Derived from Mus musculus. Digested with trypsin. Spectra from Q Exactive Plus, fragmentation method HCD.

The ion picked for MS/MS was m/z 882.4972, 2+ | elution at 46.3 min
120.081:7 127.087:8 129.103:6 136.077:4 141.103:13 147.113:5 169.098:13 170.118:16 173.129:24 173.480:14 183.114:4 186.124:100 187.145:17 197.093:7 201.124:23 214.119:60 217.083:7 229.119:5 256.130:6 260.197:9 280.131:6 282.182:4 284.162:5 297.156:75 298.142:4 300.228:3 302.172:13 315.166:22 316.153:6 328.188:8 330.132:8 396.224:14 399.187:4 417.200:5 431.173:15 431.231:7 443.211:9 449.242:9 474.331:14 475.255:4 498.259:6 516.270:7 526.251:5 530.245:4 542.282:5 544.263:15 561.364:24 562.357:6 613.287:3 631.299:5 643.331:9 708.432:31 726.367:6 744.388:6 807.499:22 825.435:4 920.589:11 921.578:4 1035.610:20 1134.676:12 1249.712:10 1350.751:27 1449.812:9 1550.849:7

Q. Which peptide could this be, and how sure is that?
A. NVTVTDVDIVFSK[hydroxyisobutyryl]IK - 90%

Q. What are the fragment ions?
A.
m/z 186.124: a2+
m/z 297.156: b3-H2O+
m/z 214.119: b2+
m/z 708.432: y5+
m/z 1350.751: y11+
m/z 173.129: internal VT-CO
m/z 561.364: y4+
m/z 201.124: internal VT
m/z 807.499: y6+
m/z 315.166: b3+
m/z 1035.610: y8+
m/z 474.331: y3+
m/z 396.224: b4-H2O+
m/z 302.172: internal SK[hydroxyisobutyryl]
m/z 1134.676: y9+
m/z 920.589: y7+
m/z 1249.712: y10+
m/z 449.242: internal FSK[hydroxyisobutyryl]
m/z 260.197: y2+
m/z 1449.812: y12+
m/z 328.188: internal VDI
m/z 330.132: internal DVD
m/z 1550.849: y13+
m/z 431.231: internal FSK[hydroxyisobutyryl]-H2O
m/z 217.083: internal TD
m/z 120.081: imm(F)
m/z 197.093: b2-NH3+
m/z 498.259: b5-NH3+
m/z 316.153: internal VTD
m/z 744.388: b13-NH3++
m/z 129.103: y1-H2O+
m/z 284.162: internal SK[hydroxyisobutyryl]-H2O
m/z 147.113: y1+
m/z 417.200: internal TVTD
m/z 229.119: internal DI
m/z 298.142: b3-NH3+
m/z 183.114: internal VT-H2O
m/z 475.255: internal DIVF
m/z 613.287: b6-NH3+

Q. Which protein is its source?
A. Tubulin polymerization-promoting protein (Tppp, Q7TQD2), residues 89 to 103.